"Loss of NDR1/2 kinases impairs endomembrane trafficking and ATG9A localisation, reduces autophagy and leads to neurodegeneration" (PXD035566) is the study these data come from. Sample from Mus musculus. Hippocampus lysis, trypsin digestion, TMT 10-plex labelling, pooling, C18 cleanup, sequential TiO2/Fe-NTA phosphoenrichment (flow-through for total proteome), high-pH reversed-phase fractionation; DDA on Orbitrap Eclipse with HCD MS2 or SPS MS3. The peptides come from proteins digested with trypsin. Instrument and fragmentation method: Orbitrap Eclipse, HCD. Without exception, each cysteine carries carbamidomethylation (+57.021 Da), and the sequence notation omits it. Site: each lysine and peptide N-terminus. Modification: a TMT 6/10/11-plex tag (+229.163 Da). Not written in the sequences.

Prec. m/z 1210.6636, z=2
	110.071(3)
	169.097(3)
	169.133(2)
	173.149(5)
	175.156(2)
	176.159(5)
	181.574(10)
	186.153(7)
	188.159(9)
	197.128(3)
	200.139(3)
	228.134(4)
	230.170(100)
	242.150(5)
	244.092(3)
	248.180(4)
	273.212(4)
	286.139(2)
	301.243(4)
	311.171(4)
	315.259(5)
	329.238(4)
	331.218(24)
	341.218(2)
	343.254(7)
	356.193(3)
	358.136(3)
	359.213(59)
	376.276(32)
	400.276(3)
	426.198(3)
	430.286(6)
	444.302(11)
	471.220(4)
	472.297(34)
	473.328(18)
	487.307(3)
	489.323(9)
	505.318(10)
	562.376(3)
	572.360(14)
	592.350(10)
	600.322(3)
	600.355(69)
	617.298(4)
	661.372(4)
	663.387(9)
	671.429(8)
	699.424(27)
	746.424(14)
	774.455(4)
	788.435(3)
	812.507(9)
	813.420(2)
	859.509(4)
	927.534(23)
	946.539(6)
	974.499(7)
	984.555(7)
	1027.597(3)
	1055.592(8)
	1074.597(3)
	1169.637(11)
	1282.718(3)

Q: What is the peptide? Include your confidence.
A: ELQVLDGANIQSIM(ox)ASEK - 99%

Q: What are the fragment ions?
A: 200.14 QV-CO internal, 228.13 QV internal, 230.17 tag ion, 242.15 LQ internal, 244.09 DGA internal, 286.14 LDG internal, 331.22 a1+, 341.22 LQV internal, 356.19 NIQ internal, 358.14 DGAN internal, 359.21 b1+, 376.28 y1+, 444.30 a2+, 472.30 b2+, 487.31 y2-H2O+, 505.32 y2+, 572.36 a3+, 592.35 y3+, 600.36 b3+, 663.39 y4+, 671.43 a4+, 699.42 b4+, 746.42 y5-CH4SO+, 812.51 b5+, 859.51 y6-CH4SO+, 927.53 b6+, 946.54 y7-CH4SO+, 984.56 b7+, 1027.60 a8+, 1055.59 b8+, 1074.60 y8-CH4SO+, 1169.64 b9+, 1282.72 b10+